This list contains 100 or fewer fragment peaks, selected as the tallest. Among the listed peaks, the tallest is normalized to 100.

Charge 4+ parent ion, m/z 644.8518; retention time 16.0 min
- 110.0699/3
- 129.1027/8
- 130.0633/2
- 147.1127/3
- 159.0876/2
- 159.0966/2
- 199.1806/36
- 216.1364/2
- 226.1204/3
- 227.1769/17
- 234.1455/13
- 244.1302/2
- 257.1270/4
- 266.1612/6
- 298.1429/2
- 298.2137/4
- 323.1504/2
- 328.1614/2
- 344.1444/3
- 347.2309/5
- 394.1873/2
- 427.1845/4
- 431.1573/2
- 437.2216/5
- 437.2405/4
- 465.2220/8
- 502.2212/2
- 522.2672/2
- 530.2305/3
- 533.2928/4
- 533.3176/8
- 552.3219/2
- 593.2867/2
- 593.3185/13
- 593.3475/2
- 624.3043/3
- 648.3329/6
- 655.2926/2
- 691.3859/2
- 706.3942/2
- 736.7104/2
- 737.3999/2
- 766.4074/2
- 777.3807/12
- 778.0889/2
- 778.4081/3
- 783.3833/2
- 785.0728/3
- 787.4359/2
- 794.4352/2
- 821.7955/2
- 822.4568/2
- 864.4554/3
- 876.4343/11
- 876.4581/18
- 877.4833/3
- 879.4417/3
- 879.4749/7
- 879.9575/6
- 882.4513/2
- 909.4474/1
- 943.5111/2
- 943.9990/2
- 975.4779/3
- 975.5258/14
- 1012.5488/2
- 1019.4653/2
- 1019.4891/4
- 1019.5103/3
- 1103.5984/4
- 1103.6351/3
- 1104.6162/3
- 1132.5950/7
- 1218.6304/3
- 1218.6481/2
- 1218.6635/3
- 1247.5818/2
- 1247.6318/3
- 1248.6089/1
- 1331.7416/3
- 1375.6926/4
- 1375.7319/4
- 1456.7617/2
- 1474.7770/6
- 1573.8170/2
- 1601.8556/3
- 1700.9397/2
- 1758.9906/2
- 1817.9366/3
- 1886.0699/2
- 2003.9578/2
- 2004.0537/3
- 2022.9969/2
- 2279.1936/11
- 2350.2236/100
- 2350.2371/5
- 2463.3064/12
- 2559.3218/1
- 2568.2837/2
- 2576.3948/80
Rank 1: LIAANAHKPEAEIDKVVEDWISK
ID confidence: almost certain
Other candidates: none close
Modifications: none
Formula: C116H186N30O36
Error: +5.2 ppm
Bonds covered: 18 of 22
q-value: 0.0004
Source protein: DUF148 domain-containing protein (A0A0K0EH71)
Position in protein: 44-66
Taxon: Strongyloides stercoralis
Precursor neutral mass: 2575.378 Da
Interpreted peaks: 2350.2236 (y21) | 2576.3948 (parent) | 199.1806 (a2) | 227.1769 (b2) | 975.5258 (y8) | 234.1455 (y2) | 777.3807 (y6) | 2463.3064 (y22) | 876.4343 (y7) | 2279.1936 (y20) | 533.3176 (y4) | 129.1027 (y1-H2O) | 648.3329 (y5) | 266.1612 (internal-HK) | 347.2309 (y3) | 427.1845 (internal-PEAE) | 1103.5984 (y9) | 298.2137 (b3) | 257.1270 (internal-AAN) | 879.4417 (y15^2) | 1218.6304 (y10) | 1601.8556 (b15) | 1331.7416 (y11) | 344.1444 (internal-VED) | 147.1127 (y1) | 530.2305 (internal-VEDW) | 110.0699 (H immonium) | 328.1614 (internal-AANA) | 431.1573 (internal-EDW) | 244.1302 (internal-DK) | 1456.7617 (b14-NH3) | 394.1873 (internal-ANAH) | 737.3999 (b14^2) | 655.2926 (internal-PEAEID) | 766.4074 (y13^2) | 736.7104 (y19^3) | 298.1429 (internal-PEA) | 1700.9397 (b16) | 691.3859 (b7) | 323.1504 (internal-NAH) | 943.5111 (y16^2) | 216.1364 (y2-H2O)

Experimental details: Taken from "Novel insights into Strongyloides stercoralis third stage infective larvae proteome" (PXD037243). Organism of origin: Strongyloides stercoralis. The study characterises the proteome of Strongyloides stercoralis infective third-stage larvae (iL3) cultured from the stool of an infected person. Identified proteins were annotated by GO and InterPro terms and screened for low homology and predicted B-cell epitopes to propose serodiagnostic candidates. There is no comparison between conditions. Enzyme used for proteolysis: trypsin. Acquisition instrument: TripleTOF 5600.